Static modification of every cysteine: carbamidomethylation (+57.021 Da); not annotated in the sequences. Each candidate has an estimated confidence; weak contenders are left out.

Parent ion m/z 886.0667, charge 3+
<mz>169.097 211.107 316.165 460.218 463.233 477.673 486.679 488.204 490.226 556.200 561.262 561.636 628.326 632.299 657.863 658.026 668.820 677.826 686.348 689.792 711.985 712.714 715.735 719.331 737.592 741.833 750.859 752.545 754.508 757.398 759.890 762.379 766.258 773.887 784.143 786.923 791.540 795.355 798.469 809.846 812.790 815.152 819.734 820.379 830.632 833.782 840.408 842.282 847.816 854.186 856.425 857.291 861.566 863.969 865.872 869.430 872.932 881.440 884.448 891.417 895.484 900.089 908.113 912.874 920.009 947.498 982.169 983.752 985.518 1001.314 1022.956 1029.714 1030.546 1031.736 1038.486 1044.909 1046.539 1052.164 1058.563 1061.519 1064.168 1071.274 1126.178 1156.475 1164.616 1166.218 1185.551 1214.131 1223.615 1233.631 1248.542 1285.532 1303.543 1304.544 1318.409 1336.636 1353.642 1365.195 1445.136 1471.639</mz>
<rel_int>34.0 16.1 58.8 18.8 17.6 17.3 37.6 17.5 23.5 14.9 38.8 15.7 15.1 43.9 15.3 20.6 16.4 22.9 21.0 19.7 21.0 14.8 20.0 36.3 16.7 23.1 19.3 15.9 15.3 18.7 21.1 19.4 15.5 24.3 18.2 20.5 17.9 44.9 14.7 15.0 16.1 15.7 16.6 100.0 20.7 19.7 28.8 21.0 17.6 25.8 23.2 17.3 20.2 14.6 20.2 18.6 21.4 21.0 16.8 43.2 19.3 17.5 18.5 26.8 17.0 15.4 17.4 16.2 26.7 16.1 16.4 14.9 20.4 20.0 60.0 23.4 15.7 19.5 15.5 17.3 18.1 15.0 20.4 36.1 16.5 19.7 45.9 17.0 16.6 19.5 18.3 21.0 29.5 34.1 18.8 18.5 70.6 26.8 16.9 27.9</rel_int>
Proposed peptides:
1. GSGAGDEADDPLAFPAFFATSAAGEER, probability 0.90
Formula: C115H166N30O43
Calculated mass: 2655.1725 Da
Mass error: +2.2 ppm
Matched intensity: 32%
Cleavages seen: 10 of 26
Protein's organism: Toxoplasma gondii
Neutral mass: 2655.178 Da
Residues whose order the peaks leave open: G1-A13, P15-A16, G24-R27
Explained peaks: 316.165: int AFP, 463.233: int FPAF, 490.226: y4, 556.200: b7-H2O, 561.262: y5, 632.299: y6, 719.331: y7, 750.859: y14(2+), 820.379: y8, 857.291: b10-H2O, 891.417: y9, 1038.486: y10, 1156.475: b13, 1185.551: y11, 1285.532: b14-H2O, 1303.543: b14, 1304.544: b14 iso1, 1353.642: y13, 1471.639: b16

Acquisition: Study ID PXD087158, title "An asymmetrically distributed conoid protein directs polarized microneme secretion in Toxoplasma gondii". The biological source of the sample is Toxoplasma gondii ME49. Recorded for this sample: extract: streptavidin enrichment of biotinylated proteins, in-gel tryptic digest. Cleaved with trypsin.